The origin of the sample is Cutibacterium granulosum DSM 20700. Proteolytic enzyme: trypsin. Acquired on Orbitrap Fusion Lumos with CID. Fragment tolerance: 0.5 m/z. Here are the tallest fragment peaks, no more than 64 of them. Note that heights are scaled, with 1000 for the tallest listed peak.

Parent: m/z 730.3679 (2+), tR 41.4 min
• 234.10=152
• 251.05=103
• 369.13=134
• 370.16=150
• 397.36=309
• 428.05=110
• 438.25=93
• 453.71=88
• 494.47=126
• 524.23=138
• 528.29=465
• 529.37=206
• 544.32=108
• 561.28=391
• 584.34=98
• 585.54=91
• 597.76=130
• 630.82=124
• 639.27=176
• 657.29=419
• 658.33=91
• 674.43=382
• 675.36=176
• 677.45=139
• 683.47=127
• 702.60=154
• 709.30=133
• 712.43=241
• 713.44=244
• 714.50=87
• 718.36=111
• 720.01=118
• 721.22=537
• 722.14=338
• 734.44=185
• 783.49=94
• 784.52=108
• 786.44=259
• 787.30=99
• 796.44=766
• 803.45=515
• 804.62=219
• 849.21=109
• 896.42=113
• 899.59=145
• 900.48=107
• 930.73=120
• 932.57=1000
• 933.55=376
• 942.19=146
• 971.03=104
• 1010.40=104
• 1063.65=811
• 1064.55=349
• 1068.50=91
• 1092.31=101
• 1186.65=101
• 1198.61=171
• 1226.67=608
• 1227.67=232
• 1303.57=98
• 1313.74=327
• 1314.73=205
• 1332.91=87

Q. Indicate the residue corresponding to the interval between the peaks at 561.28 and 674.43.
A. Measured gap 113.15 versus residue mass 113.08: a match to leucine or isoleucine (L/I).

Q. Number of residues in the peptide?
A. Number of residues: 12.

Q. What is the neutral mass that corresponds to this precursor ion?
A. Evaluating 2 × (m/z − 1.00728) gives 1458.721 Da.

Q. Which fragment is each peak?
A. [(234.10, "y2"), (397.36, "y3"), (528.29, "y4"), (657.29, "y5"), (786.44, "y6"), (899.59, "y7"), (1303.57, "y11"), (561.28, "b5"), (674.43, "b6"), (803.45, "b7"), (932.57, "b8"), (1063.65, "b9"), (1226.67, "b10"), (1313.74, "b11"), (544.32, "b5-17"), (721.22, "precursor-18^2+"), (529.37, "y4 isotope"), (658.33, "y5 isotope"), (675.36, "b6 isotope"), (787.30, "y6 isotope"), (804.62, "b7 isotope"), (900.48, "y7 isotope"), (933.55, "b8 isotope"), (1064.55, "b9 isotope"), (1227.67, "b10 isotope"), (1314.73, "b11 isotope")]

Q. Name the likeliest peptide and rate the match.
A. RFTGVIEEMYSK
Conf.: 99%

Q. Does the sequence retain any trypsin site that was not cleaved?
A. Missed sites: 1, after R1.

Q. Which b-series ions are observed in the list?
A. b5, b6, b7, b8, b9, b10 and b11.